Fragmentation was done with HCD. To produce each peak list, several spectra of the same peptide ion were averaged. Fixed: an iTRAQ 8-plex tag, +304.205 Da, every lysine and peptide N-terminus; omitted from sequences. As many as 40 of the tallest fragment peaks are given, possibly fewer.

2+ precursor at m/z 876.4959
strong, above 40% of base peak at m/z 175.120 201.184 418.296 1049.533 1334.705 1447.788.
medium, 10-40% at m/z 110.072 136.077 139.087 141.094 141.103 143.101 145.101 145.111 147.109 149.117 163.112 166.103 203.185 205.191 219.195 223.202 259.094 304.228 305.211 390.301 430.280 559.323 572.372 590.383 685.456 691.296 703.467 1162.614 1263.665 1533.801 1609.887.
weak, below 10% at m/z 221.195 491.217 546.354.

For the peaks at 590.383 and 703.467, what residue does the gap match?
gap=113.084; residue=leucine or isoleucine (L/I); residue mass=113.084

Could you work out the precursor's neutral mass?
Multiplying (m/z − 1.00728) by 2 gives a neutral mass of 1750.977 Da.

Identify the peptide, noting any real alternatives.
LATLPTYEEAIAR
Assignment confidence: very high
Could also be: n/a

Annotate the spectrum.
136.077: Imm-Y, 175.120: y1, 259.094: internal-EE, 305.211: intact tag, 390.301: a1, 418.296: b1, 430.280: y4, 491.217: internal-PTYE, 559.323: y5, 572.372: b3-H2O, 590.383: b3, 685.456: b4-H2O, 691.296: internal-PTYEEA, 703.467: b4, 1049.533: y9, 1162.614: y10, 1263.665: y11, 1334.705: y12

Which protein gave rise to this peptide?
Large ribosomal subunit protein uL10 (rplJ, P0A7J3), residues 126 to 138.

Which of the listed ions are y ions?
y1, y4, y5, y9, y10, y11 and y12.